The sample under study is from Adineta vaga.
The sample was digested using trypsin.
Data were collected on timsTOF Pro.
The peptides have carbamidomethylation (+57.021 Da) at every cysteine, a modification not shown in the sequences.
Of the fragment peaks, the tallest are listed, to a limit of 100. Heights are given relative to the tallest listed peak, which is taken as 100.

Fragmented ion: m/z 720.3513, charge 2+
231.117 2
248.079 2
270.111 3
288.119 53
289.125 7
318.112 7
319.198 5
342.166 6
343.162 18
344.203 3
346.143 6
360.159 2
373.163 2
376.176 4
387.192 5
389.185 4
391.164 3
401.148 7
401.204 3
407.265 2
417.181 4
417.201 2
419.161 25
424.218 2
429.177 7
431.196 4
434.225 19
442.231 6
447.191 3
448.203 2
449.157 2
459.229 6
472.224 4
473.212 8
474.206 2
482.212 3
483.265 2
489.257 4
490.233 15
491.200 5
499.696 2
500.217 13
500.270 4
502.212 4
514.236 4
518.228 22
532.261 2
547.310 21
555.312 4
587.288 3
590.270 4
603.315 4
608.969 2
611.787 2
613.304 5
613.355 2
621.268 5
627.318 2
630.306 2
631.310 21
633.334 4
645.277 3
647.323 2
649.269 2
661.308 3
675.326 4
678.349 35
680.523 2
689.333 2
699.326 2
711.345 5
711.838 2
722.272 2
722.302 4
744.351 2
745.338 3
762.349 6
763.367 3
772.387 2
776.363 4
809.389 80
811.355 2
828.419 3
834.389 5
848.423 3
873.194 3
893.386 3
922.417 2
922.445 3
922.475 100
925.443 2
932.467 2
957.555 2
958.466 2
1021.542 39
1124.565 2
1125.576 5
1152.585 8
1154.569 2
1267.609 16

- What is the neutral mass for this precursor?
  Using (m/z − 1.00728) × 2, the mass is 1438.688 Da.

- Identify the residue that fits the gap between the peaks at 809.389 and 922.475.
  The observed gap, 113.086, agrees with the residue mass of leucine or isoleucine (L/I), 113.084.

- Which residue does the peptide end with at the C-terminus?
  Lysine (K)

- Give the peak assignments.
  319.198: y(3) +ATK; 434.225: y(4) +D; 547.310: y(5) +L; 678.349: y(6) +M; 809.389: y(7) +M; 922.475: y(8) +L; 1021.542: y(9) +V; 1152.585: y(10) +M; 1267.609: y(11) +D; 288.119: b(3) +TAD; 419.161: b(4) +M; 518.228: b(5) +V; 631.310: b(6) +L; 762.349: b(7) +M; 893.386: b(8) +M; 417.201: y(4)-17; 661.308: y(12)-17(2+); 270.111: b(3)-18; 401.148: b(4)-18; 500.217: b(5)-18; 613.304: b(6)-18; 391.164: a(4); 490.233: a(5); 603.315: a(6); 711.345: parent-18(2+); 711.838: parent-17(2+); 231.117: int. MV; 318.112: int. ADM; 344.203: int. MVL; 346.143: int. DMV; 360.159: int. MLD; 401.204: int. LDAT; 417.181: int. ADMV; 431.196: int. MLDA; 459.229: int. DMVL; 489.257: int. LMML; 491.200: int. MMLD

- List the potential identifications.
  TADMVLMMLDATK (confidence 0.99)